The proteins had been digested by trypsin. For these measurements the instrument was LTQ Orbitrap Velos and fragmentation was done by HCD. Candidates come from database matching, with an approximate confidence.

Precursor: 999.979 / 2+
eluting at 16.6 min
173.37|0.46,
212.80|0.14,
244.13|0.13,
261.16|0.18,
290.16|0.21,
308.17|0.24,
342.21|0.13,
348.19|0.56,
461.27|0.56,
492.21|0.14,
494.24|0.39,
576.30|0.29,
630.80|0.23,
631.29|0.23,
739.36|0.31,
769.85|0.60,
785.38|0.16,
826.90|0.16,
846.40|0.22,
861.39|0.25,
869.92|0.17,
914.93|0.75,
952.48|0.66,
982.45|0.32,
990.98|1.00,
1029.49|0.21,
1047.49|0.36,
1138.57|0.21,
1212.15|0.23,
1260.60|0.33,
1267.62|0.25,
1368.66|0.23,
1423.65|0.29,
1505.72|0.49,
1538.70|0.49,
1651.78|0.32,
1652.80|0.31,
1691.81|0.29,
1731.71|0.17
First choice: GIHGEHTESVGGVYDISNK
Reliability: 99%
Formula: C85H131N25O31; Calculated monoisotopic mass: 1997.9443 Da; Matched intensity: 83%; Cleavages seen: 12 of 18; Measured neutral mass: 1997.943 Da; Order not shown by the fragments: G1-I2, G4-E5, S9-V10, G11-V13, N18-K19
Assigned peaks: 261.16 y2 | 348.19 y3 | 461.27 y4 | 576.30 y5 | 739.36 y6 | 952.48 y9 | 1138.57 y11 | 1267.62 y12 | 1368.66 y13 | 1505.72 y14 | 1691.81 y16 | 846.40 y16(2+) | 914.93 y17(2+) | 308.17 b3 | 494.24 b5 | 631.29 b6 | 861.39 b8 | 1047.49 b10 | 1260.60 b13 | 630.80 b13(2+) | 1423.65 b14 | 1538.70 b15 | 769.85 b15(2+) | 1651.78 b16 | 869.92 b17(2+) | 244.13 y2-17 | 290.16 b3-18 | 1029.49 b10-18 | 990.98 precursor-18(2+)